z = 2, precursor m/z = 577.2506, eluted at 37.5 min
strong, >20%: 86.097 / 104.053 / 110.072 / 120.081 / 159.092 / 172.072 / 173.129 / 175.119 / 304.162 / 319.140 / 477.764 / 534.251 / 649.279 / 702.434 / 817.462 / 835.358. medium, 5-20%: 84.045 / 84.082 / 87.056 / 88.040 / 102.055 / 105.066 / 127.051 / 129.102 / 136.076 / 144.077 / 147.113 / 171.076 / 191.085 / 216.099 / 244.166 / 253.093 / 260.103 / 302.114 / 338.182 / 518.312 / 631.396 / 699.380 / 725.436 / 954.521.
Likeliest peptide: NGFWDTEER
Confidence: 0.99
Close rivals: -
Mods: none; Formula: C50H68N14O18; Precursor error: +2.6 ppm; Measured neutral mass: 1152.487 Da; Order taken from the database: N1-G2, T6-E7
Fragment matches: {"imm(E-H2O)": 84.045, "a1+": 87.056, "imm(D)": 88.040, "imm(E)": 102.055, "imm(F)": 120.081, "a2+": 144.077, "imm(W)": 159.092, "b2+": 172.072, "y1+": 175.119, "b3-NH3+": 302.114, "y2+": 304.162, "b3+": 319.140, "y4+": 534.251, "y5+": 649.279, "y6+": 835.358}

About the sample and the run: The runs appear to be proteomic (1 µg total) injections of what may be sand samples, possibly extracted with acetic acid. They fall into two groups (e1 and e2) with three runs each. The proteins had been digested by trypsin. Fragmentation by HCD.